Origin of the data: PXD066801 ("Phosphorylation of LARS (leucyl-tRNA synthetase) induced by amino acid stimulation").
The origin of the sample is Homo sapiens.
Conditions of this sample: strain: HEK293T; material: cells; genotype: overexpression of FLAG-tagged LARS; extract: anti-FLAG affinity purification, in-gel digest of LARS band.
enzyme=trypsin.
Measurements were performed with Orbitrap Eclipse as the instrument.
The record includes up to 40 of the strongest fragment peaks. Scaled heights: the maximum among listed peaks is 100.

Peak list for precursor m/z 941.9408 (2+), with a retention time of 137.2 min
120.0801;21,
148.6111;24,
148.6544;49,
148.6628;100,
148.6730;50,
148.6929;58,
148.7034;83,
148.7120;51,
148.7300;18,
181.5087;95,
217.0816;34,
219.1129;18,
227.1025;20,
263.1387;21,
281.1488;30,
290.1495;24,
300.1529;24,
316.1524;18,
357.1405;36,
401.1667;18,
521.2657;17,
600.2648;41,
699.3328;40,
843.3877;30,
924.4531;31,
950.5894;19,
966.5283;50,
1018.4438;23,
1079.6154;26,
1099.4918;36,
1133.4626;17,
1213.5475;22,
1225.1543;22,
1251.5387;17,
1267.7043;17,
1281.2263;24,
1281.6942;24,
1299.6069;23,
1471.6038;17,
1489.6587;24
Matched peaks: b2+ at 217.0816; y2+ at 281.1488; b14+ at 1489.6587; b9+ at 1018.4438; y2-H2O+ at 263.1387; b3+ at 316.1524; b10+ at 1133.4626
Proposed sequence: SEVNSDC[+57.0215]LLDGLDALVY, 80%; alternatively none of these, 20%
Precursor neutral mass: 1881.867 Da